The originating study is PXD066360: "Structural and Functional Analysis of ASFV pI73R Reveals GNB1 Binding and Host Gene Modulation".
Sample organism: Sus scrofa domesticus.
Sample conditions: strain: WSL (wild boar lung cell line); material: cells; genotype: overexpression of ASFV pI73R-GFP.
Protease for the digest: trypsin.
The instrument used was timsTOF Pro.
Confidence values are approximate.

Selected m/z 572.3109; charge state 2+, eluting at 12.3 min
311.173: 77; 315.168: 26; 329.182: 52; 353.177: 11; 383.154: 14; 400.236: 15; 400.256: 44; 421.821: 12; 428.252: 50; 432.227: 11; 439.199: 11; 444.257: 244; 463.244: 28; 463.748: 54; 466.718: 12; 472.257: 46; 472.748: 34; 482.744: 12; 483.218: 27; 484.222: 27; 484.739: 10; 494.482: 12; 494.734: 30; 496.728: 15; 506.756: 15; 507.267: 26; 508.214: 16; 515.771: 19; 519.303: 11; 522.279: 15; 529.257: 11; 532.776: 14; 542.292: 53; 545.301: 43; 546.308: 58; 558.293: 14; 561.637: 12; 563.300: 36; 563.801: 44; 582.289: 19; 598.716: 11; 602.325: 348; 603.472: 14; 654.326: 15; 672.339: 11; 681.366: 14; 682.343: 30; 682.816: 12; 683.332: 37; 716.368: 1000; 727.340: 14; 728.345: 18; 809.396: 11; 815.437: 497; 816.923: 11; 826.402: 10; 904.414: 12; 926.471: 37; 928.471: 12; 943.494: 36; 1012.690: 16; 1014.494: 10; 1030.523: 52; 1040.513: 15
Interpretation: LSQVNGTPATR [99%]
Modified residues: none | Chemical formula: C47H82N16O17 | Monoisotopic mass: 1142.6044 Da | Precursor mass error: +2.5 ppm | Matched intensity: 78% | Measured neutral mass: 1142.607 Da
Labelled peaks: 311.173 b3-H2O+, 315.168 internal SQV, 329.182 b3+, 400.256 a4+, 428.252 b4+, 444.257 y4+, 463.244 y9-H2O++, 515.771 y10++, 542.292 b5+, 545.301 y5+, 563.300 precursor-H2O++, 563.801 precursor-NH3++, 582.289 b6-NH3+, 602.325 y6+, 683.332 b7-NH3+, 716.368 y7+, 815.437 y8+, 926.471 y9-NH3+, 943.494 y9+, 1030.523 y10+